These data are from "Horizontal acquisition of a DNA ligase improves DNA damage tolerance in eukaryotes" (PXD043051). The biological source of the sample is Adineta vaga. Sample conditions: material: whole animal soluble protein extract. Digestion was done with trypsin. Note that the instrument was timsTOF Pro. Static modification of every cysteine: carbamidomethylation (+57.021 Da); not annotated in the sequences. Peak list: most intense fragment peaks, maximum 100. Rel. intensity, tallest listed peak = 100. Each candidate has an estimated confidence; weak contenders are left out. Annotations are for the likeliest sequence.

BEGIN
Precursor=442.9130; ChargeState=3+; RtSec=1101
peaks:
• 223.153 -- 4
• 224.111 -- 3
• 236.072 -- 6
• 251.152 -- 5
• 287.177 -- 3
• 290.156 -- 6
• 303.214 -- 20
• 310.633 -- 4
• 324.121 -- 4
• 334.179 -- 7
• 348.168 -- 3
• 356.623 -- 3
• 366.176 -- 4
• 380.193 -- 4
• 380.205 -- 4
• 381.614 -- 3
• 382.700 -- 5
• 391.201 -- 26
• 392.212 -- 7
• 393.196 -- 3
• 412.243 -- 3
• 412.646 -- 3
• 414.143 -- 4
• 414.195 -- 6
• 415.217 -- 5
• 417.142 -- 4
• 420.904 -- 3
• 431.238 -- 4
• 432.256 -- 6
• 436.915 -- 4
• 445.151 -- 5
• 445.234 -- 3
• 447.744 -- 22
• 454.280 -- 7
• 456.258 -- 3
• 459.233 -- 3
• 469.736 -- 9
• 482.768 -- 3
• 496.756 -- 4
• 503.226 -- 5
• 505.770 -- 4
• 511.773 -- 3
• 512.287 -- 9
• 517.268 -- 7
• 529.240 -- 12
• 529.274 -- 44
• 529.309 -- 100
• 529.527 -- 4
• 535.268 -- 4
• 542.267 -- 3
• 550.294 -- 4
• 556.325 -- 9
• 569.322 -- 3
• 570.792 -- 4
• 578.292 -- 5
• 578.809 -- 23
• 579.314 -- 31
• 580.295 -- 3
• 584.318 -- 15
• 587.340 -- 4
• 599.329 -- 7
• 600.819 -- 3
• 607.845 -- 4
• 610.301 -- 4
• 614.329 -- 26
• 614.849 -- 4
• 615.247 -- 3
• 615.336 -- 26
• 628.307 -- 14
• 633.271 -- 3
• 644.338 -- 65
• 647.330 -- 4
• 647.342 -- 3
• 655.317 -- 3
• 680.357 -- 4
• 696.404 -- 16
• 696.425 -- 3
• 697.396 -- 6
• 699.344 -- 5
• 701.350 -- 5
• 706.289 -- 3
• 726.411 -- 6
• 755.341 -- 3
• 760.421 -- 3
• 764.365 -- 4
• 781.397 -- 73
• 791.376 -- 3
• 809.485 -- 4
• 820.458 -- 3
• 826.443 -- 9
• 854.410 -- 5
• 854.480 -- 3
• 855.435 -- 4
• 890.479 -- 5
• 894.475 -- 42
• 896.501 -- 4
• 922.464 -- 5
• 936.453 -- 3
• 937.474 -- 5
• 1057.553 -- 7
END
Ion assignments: 251.152 is internal-LH; 303.214 is y2; 366.176 is internal-LHD; 391.201 is y6^2; 432.256 is y3; 447.744 is y7^2; 512.287 is y4-NH3; 529.240 is internal-YLHD; 529.274 is y8^2; 529.309 is y4; 578.809 is y9^2; 579.314 is y9^2 iso1; 614.329 is y10^2; 644.338 is y5; 764.365 is y6-NH3; 781.397 is y6; 894.475 is y7; 1057.553 is y8
Putative peptide: VAVYLHDPEKR (99%)
Modified residues: none
Precursor mass error: +6.0 ppm
Bonds covered: 9 of 10
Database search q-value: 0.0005
Observed mass: 1325.717 Da